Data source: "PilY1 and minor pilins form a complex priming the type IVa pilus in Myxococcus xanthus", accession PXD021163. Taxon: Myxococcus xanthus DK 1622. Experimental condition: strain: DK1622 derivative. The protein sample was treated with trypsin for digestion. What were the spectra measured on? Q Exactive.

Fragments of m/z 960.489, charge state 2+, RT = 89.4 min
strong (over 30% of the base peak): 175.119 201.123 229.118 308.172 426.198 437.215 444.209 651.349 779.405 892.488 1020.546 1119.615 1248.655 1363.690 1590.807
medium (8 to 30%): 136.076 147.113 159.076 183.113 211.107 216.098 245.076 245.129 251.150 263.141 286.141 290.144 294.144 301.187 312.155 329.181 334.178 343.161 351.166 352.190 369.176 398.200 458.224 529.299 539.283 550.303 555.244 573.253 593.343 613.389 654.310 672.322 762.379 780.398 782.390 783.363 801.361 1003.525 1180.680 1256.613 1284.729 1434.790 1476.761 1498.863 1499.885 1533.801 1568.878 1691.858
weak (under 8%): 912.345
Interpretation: EVTGGLDEVQIQTLFDR
How sure: 0.50
Other possibilities: EVTGGLDEVQIQTIFDR 0.50
Precursor neutral mass: 1918.963 Da
Annotated peaks (top candidate):
| m/z | ion |
|---|---|
| 159.08 | internal TG |
| 175.12 | y1 |
| 201.12 | a2 |
| 211.11 | b2-18 |
| 216.10 | internal TGG |
| 229.12 | b2 |
| 245.08 | internal DE |
| 286.14 | internal GLD |
| 290.14 | y2 |
| 312.16 | b3-18 |
| 329.18 | internal TGGL |
| 343.16 | internal GGLD |
| 369.18 | b4-18 |
| 426.20 | b5-18 |
| 437.22 | y3 |
| 444.21 | b5 |
| 539.28 | b6-18 |
| 550.30 | y4 |
| 651.35 | y5 |
| 654.31 | b7-18 |
| 672.32 | b7 |
| 762.38 | y6-17 |
| 779.41 | y6 |
| 801.36 | b8 |
| 892.49 | y7 |
| 1003.53 | y8-17 |
| 1020.55 | y8 |
| 1119.62 | y9 |
| 1248.66 | y10 |
| 1363.69 | y11 |
| 1476.76 | y12 |
| 1533.80 | y13 |
| 1590.81 | y14 |
| 1691.86 | y15 |